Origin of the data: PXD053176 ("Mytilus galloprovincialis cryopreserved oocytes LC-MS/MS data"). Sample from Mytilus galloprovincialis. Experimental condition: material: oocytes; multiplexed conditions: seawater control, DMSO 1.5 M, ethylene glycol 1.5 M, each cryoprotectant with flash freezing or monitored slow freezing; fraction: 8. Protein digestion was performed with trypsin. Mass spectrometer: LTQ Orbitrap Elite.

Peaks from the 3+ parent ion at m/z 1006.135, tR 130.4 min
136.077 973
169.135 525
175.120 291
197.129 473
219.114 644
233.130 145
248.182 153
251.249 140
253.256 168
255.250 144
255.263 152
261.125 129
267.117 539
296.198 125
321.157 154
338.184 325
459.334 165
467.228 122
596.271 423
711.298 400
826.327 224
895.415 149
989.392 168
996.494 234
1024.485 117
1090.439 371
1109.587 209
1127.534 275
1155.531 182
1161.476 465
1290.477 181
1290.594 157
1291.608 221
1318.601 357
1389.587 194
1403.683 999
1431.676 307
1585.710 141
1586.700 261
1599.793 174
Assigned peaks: immonium Y 136.077, int. PV-CO 169.135, y1 175.120, int. PV 197.129, int. PY-CO 233.130, int. PY 261.125, a2 267.117, int. PVV 296.198, y2-NH3 321.157, y2 338.184, y3 467.228, y4 596.271, y5 711.298, y6 826.327, b7 895.415, y7 989.392, y8 1090.439, a9 1127.534, b9 1155.531, y9 1161.476, a10 1290.594, a10 iso1 1291.608, b10 1318.601, y11 1389.587, a11 1403.683, b11 1431.676, y13 1585.710, y13 iso1 1586.700
Likeliest peptide: YMSTQQRPYYLPVVEATYDDEEYR (prob. 0.99)
Formula: C135H194N32O45S; Monoisotopic mass: 3015.3597 Da; Share of listed intensity explained: 79%; Bonds covered: 14 of 23; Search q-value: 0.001; Taxon: Mytilus galloprovincialis; Neutral mass: 3015.383 Da; Residues whose order the peaks leave open: Y1-R7, P8-Y9, P12-V13, V14-E15